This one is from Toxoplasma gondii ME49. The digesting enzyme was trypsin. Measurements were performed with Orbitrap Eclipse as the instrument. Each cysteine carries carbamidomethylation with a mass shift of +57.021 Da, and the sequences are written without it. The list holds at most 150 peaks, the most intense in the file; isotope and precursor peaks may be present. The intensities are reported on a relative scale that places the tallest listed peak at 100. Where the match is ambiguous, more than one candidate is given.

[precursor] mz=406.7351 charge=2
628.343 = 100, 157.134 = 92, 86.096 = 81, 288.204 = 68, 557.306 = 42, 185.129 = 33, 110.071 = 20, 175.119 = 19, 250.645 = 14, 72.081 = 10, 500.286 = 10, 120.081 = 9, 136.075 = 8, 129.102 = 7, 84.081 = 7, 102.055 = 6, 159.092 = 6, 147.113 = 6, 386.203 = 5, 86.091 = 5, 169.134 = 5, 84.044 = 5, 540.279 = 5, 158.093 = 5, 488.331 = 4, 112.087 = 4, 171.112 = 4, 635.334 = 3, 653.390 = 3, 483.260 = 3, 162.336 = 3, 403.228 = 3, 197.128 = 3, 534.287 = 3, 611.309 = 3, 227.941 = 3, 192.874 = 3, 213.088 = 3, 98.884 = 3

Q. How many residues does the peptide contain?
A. Residues: 8.

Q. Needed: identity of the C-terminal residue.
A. Arginine (R).

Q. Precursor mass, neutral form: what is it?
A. In daltons, 811.456, from (m/z − 1.00728) × 2.

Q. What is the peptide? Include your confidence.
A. ALAGPDLR
Estimated probability: 99%

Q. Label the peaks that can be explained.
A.
175.119 → y1
288.204 → y2
403.228 → y3
500.286 → y4
250.645 → y4++
557.306 → y5
628.343 → y6
185.129 → b2
158.093 → y1-NH3
386.203 → y3-NH3
483.260 → y4-NH3
540.279 → y5-NH3
157.134 → a2
213.088 → internal PD
86.096 → immonium L/I
112.087 → immonium R-NH3

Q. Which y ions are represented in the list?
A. y1, y2, y3, y4, y5 and y6.